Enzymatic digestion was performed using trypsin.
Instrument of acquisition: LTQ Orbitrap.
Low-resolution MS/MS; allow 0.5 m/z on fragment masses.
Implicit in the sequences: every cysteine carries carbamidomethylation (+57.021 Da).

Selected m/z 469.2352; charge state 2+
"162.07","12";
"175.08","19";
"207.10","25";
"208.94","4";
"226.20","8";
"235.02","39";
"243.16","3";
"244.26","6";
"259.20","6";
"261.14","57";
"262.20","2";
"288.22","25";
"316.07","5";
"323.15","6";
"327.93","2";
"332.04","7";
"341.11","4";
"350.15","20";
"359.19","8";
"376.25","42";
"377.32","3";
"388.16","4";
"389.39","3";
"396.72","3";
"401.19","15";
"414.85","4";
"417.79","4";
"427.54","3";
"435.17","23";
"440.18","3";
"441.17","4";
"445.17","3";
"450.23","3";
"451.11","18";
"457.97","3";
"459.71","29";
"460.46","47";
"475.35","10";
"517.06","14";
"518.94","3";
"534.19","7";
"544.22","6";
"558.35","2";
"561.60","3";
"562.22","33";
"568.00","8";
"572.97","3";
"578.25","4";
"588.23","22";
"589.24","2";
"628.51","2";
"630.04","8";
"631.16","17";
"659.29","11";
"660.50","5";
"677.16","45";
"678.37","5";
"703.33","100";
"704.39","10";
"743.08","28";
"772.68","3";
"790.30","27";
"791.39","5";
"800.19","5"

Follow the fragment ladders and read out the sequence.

Since the precursor at m/z 469.2352 has charge 2+, its neutral mass is 936.456 Da.

y series | from C-terminus | start H2O + H+ (19.018):
y2 261.14: +242.12 = a gap, perhaps E + L/I, or K/Q + N
y3 376.25: +115.11 = D
y4 475.35: +99.10 = V
y5 588.23: +112.88 = L/I
y6 703.33: +115.10 = D
y7 790.30: +86.97 = S
Intact peptide (MH+) less the final y ion: 147.16 = F

b ladder, starting at 1.007 for a proton, read from the N-terminus:
b2 235.02: +234.01 = a gap, perhaps A + Y, or F + S, or H + P, or M(+15.99) + S
b3 350.15: +115.13 = D
b5 562.22: +212.07 = a gap, perhaps D + P, or L/I + V
b6 677.16: +114.94 = D
From the final b ion to the whole peptide (MH+ minus water): 242.29 = a gap, perhaps E + L/I, or K/Q + N

These steps get as far as FSDLVD{242.12}, leaving the gaps open. Read L as L or I.

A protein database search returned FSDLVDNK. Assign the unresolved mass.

Gap 242.12 -> NK (242.138)
The peptide's calculated mass is 936.455 Da.

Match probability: 0.99
Annotation: 207.10 -> a2, 235.02 -> b2, 243.16 -> y2-H2O, 261.14 -> y2, 332.04 -> b3-H2O, 350.15 -> b3, 359.19 -> y3-NH3, 376.25 -> y3, 377.32 -> y3 M+1, 435.17 -> a4, 445.17 -> b4-H2O, 460.46 -> parent-H2O^2, 475.35 -> y4, 544.22 -> b5-H2O, 562.22 -> b5, 588.23 -> y5, 589.24 -> y5 M+1, 659.29 -> b6-H2O, 677.16 -> b6, 703.33 -> y6, 704.39 -> y6 M+1, 790.30 -> y7